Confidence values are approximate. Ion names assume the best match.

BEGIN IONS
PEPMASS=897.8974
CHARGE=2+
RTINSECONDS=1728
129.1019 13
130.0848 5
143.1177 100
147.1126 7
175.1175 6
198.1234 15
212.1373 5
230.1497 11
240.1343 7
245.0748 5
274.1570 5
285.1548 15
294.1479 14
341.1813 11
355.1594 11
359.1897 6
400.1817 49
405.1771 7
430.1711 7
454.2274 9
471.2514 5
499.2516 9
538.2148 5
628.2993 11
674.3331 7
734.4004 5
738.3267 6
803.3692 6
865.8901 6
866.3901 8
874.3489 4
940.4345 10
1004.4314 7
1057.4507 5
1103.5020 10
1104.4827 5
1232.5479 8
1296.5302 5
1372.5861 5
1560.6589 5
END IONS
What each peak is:
147.1126,y1 +K
294.1479,y2 +M(+15.99)
538.2148,y4 +DE
738.3267,y6 +SI
1004.4314,y8 +HE
1296.5302,y10 +EY
285.1548,b2 +(+57.02)-LN
400.1817,b3 +D
499.2516,b4 +V
628.2993,b5 +E
1057.4507,b8 +YHE
1372.5861,b11 +SID
129.1019,y1-18
130.0848,y1-17
230.1497,y2-64
359.1897,y3-64
405.1771,y3-18
674.3331,y6-64
940.4345,y8-64
1103.5020,y9-64
143.1177,a1
471.2514,a4
865.8901,precursor-64^2
245.0748,internal-DE
430.1711,internal-EYH
866.3901,precursor-64^2 iso1
Proposed sequence: (+57.02)-LNDVEYHESIDEM(+15.99)K
Posterior probability: 0.75
Measured neutral mass: 1793.780 Da

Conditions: The sample was obtained from Escherichia coli. Enzymatic digestion was performed using trypsin. Run on Q Exactive, fragmented with HCD.